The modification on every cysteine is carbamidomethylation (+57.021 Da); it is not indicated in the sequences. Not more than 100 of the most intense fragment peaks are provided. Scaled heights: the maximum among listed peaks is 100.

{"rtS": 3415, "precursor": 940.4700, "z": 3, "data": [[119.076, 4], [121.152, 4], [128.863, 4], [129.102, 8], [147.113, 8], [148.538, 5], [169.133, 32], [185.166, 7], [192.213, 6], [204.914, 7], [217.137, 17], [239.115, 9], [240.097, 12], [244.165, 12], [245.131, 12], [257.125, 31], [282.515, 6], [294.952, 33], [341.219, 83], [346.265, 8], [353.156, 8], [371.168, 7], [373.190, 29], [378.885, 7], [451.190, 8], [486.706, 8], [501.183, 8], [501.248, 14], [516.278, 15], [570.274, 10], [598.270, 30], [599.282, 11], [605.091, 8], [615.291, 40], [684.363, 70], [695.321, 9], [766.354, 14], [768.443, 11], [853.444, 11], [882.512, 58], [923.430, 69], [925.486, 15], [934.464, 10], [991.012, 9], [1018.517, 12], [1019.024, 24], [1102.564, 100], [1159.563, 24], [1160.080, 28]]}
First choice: LMQQNPAGELEGFQAQGHPPSLFPPK picked at isotope +1 (confidence 90%)
Mods: none
Calculated monoisotopic mass: 2817.3908 Da
Explained intensity: 55%
Bond coverage: 10 of 25
Protein match: Arginyl-tRNA--protein transferase 1 (ATE1, O95260)
Position in protein: 220-245
Species: Homo sapiens
Marked peaks:
y1: 147.113
y2: 244.165
y3: 341.219
y8: 882.512
y17^2: 925.486
y19^2: 1018.517
y21^2: 1102.564
b2: 245.131
b3: 373.190
b4: 501.248
b5: 615.291
y1-H2O: 129.102
b5-NH3: 598.270
b6-NH3: 695.321
b7-NH3: 766.354
a2: 217.137
p-NH3^3: 934.464
internal QQ: 257.125
internal QQN: 371.168
y19^2 M+1: 1019.024

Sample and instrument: organism=Homo sapiens. Enzymatic digestion was performed using trypsin. Note that fragmentation was by HCD.